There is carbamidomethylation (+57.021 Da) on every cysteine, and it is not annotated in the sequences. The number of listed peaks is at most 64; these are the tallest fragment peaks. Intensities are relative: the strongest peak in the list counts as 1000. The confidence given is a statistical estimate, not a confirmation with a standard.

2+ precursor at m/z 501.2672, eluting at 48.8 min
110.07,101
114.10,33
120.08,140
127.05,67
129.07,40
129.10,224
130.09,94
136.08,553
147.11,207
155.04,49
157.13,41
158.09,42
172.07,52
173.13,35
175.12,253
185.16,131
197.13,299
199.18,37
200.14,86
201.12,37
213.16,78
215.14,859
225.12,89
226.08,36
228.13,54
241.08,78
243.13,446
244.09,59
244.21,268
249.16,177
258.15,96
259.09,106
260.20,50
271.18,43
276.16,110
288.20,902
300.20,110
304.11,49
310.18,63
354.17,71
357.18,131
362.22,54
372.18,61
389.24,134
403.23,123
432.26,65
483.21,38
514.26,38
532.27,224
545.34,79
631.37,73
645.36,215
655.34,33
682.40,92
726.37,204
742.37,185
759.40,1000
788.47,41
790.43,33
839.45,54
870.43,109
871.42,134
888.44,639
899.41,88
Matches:
- IENLEDIR | very high
Cleavages seen: 7 of 7 | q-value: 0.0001 | Protein: Uncharacterized protein (EHI_148240, C4LSZ4) | Protein positions: 40-47 | Species: Entamoeba histolytica | Residues whose order the peaks leave open: none
Assignments: 175.12 = y1+, 288.20 = y2+, 403.23 = y3+, 532.27 = y4+, 645.36 = y5+, 759.40 = y6+, 888.44 = y7+, 243.13 = b2+, 357.18 = b3+, 158.09 = y1-NH3+, 271.18 = y2-NH3+, 514.26 = y4-H2O+, 742.37 = y6-NH3+, 870.43 = y7-H2O+, 871.42 = y7-NH3+, 225.12 = b2-H2O+, 215.14 = a2+, 200.14 = internal-NL-CO, 226.08 = internal-EN-H2O, 228.13 = internal-NL, 244.09 = internal-EN

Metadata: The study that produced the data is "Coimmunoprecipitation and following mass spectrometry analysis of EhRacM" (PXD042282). The sample analysed here came from Entamoeba histolytica HM-1:IMSS. The digestion used trypsin. The instrument used was Orbitrap Fusion Lumos.